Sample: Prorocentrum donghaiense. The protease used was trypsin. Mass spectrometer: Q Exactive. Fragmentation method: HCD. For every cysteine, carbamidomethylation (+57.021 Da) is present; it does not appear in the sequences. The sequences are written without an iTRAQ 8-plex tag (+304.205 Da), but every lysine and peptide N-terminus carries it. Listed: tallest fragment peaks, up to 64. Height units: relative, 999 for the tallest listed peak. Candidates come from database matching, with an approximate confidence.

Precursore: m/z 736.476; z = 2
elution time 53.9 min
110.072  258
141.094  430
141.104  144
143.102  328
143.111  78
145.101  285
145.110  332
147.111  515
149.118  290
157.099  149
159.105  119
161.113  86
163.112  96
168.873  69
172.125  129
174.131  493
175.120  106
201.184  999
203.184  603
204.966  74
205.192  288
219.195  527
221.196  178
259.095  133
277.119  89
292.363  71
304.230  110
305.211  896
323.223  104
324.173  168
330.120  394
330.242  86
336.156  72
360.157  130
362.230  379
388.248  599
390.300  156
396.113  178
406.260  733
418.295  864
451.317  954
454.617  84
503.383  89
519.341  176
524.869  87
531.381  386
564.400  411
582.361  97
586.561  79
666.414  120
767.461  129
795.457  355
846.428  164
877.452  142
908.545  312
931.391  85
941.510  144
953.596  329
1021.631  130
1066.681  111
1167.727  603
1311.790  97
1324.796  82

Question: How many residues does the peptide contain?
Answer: 7 residues.

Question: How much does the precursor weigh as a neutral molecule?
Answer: 1470.937 Da, where the mass equals 2 times (m/z − 1.00728).

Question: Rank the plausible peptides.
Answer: TIFEIIK (prob. 90%)

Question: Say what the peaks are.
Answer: 305.211 (intact tag) | 406.260 (b1) | 451.317 (y1) | 519.341 (b2) | 564.400 (y2) | 666.414 (b3) | 767.461 (a4) | 795.457 (b4) | 908.545 (b5) | 953.596 (y5) | 1021.631 (b6) | 1066.681 (y6)

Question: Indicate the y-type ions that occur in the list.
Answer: y1, y2, y5 and y6.